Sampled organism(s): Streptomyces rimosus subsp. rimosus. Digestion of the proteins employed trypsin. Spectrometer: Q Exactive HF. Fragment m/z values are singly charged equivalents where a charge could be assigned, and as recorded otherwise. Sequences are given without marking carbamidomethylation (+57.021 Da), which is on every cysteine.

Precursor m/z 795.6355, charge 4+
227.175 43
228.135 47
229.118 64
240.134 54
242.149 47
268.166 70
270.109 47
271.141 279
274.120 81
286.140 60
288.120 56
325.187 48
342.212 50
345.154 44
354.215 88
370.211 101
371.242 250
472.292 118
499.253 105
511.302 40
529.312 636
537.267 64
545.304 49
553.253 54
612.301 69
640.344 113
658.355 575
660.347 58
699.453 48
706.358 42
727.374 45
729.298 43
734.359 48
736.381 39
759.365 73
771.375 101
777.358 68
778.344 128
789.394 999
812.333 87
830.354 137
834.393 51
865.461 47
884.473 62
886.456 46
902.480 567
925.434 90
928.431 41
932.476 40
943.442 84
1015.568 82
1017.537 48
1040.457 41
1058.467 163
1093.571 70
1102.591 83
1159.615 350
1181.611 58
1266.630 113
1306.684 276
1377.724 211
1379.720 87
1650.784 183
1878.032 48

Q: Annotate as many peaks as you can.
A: 789.394 y(7), 529.312 y(5), 658.355 y(6), 902.480 y(8), 1159.615 y(11), 271.141 b(3), 1306.684 y(12), 371.242 y(3), 1377.724 y(13), 1058.467 b(10), 830.354 b(8), 472.292 y(4), 640.344 y(6)-H2O, 499.253 b(5), 771.375 y(7)-H2O, 370.211 b(4), 925.434 b(9)-H2O, 354.215 y(3)-NH3, 943.442 b(9), 1102.591 y(10), 1015.568 y(9), 229.118 int(VE), 884.473 y(8)-H2O, 288.120 int(TGE), 342.212 a(4), 228.135 y(4)-NH3²⁺, 270.109 int(TGE-H2O), 227.175 int(LL), 1040.457 b(10)-H2O, 511.302 y(5)-H2O

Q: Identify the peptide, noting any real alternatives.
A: AAQVEDDTIDWGTGETLAFGSLLMEGTPVR (confident)

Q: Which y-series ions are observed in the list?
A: y3, y4, y5, y6, y7, y8, y9, y10, y11, y12 and y13.

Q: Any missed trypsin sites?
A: No missed sites.

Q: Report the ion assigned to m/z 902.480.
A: The peak at m/z 902.480 belongs to y(8), i.e. the last 8 residues (LMEGTPVR), charge 1+.

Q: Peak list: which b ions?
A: b3, b4, b5, b8, b9 and b10.